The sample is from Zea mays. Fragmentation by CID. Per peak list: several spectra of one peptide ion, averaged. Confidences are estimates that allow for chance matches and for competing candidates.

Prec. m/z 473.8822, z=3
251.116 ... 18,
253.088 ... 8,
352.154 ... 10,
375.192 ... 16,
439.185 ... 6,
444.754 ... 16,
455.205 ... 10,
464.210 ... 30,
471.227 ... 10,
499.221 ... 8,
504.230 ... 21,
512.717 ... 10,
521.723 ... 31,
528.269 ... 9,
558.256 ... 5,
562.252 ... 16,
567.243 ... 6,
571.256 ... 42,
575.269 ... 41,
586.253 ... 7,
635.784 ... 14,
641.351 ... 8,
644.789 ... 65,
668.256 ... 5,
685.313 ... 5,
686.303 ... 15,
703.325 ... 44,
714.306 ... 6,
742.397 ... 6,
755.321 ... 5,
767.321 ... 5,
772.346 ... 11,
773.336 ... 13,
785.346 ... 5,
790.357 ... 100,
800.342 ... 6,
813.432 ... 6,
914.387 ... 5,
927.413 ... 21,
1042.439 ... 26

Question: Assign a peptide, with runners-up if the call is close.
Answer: MFVDHSQAEAER (confident, 99%)

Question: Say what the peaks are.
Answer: [(251.116, "a2"), (253.088, "internal DH"), (352.154, "internal VDH"), (375.192, "y3"), (439.185, "internal VDHS"), (455.205, "y8-H2O++"), (464.210, "y8++"), (499.221, "internal FVDH"), (504.230, "y4"), (512.717, "y9-H2O++"), (521.723, "y9++"), (562.252, "y10-H2O++"), (571.256, "y10++"), (575.269, "y5"), (635.784, "y11-H2O++"), (644.789, "y11++"), (685.313, "y6-H2O"), (686.303, "y6-NH3"), (703.325, "y6"), (772.346, "y7-H2O"), (773.336, "y7-NH3"), (790.357, "y7"), (927.413, "y8"), (1042.439, "y9")]

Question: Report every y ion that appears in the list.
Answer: y3, y4, y5, y6, y7, y8, y9, y10 and y11.